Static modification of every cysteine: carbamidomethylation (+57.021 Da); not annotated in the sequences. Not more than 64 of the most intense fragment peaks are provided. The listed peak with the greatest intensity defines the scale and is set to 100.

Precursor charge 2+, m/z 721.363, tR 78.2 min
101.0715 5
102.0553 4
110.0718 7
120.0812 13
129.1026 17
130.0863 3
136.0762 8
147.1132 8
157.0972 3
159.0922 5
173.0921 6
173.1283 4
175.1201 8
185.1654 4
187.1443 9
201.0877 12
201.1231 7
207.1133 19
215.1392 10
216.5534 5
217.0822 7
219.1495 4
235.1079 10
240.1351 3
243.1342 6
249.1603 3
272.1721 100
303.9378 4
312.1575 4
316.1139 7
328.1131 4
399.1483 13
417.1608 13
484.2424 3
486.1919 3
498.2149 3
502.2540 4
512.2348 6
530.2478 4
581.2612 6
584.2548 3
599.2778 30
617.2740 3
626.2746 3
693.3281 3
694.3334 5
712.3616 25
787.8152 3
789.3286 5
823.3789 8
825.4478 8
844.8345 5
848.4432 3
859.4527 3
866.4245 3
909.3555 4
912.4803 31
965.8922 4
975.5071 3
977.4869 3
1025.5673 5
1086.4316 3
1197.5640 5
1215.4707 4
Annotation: 175.1201 [y1], 272.1721 [y2], 599.2778 [y5], 712.3616 [y6], 825.4478 [y7], 912.4803 [y8], 1025.5673 [y9], 201.0877 [b2], 316.1139 [b3], 417.1608 [b4], 530.2478 [b5], 617.2740 [b6], 581.2612 [y5-H2O], 399.1483 [b4-H2O], 512.2348 [b5-H2O], 173.0921 [a2], 502.2540 [a5], 173.1283 [internal IS-CO], 187.1443 [internal TI-CO], 201.1231 [internal IS], 215.1392 [internal TI], 217.0822 [internal DT], 328.1131 [internal PDD], 102.0553 [immonium E]
Sequence: AEDTISILPDDPR - confident
Mods: none | Formula: C61H100N16O24 | Theoretical neutral mass: 1440.7096 Da | Cleavages seen: 9 of 12 | Measured neutral mass: 1440.711 Da | Stretches of unproven order: A1-E2, P9-D11

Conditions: This sample is of Mus musculus origin. Conditions of this sample: genotype: wild type; health: healthy. The protein sample was treated with trypsin for digestion. MS instrument: Q Exactive HF-X | fragmentation: HCD.